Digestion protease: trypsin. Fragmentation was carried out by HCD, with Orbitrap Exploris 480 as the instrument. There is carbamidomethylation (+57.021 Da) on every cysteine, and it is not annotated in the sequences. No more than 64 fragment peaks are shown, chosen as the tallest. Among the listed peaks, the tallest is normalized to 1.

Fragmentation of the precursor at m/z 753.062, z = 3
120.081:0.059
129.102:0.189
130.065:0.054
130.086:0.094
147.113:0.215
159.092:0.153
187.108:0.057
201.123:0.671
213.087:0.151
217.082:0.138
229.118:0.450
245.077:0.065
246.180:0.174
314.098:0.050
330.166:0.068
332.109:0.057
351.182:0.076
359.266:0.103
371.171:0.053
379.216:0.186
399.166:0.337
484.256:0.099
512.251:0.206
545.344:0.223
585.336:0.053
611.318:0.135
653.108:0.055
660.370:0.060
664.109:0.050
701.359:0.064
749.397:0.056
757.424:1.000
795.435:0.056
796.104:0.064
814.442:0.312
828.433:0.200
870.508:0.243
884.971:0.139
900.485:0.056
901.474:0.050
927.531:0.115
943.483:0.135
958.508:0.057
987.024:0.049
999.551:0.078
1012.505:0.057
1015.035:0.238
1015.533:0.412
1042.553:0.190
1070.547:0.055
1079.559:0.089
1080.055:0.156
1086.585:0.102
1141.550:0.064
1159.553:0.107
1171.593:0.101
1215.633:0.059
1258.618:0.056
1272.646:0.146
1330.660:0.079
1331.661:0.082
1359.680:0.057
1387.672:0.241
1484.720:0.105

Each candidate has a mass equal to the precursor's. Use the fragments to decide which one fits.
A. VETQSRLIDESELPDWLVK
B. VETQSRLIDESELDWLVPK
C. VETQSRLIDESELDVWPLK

A, peptide VETQSRLIDESELPDWLVK. b and y ions matched: 25 for A, 21 for B and 21 for C.

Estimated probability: 99%
Annotated peaks: 129.102 y1-H2O, 130.086 y1-NH3, 147.113 y1, 159.092 imm. W, 201.123 a2, 213.087 internal PD, 217.082 internal ES, 229.118 b2, 245.077 internal DE, 246.180 y2, 314.098 internal DES-H2O, 330.166 b3, 332.109 internal DES, 351.182 b6^2, 359.266 y3, 379.216 y6^2, 399.166 internal PDW, 512.251 internal LPDW, 545.344 y4, 611.318 internal PDWLV, 660.370 y5, 701.359 b6, 757.424 y6, 814.442 b7, 870.508 y7, 900.485 y15^2, 927.531 b8, 999.551 y8, 1015.035 y17^2, 1015.533 y17^2 13C, 1042.553 b9, 1070.547 y18-H2O^2, 1079.559 y18^2, 1080.055 y18^2 13C, 1086.585 y9, 1171.593 b10, 1215.633 y10, 1258.618 b11, 1330.660 y11, 1331.661 y11 13C, 1359.680 a12, 1387.672 b12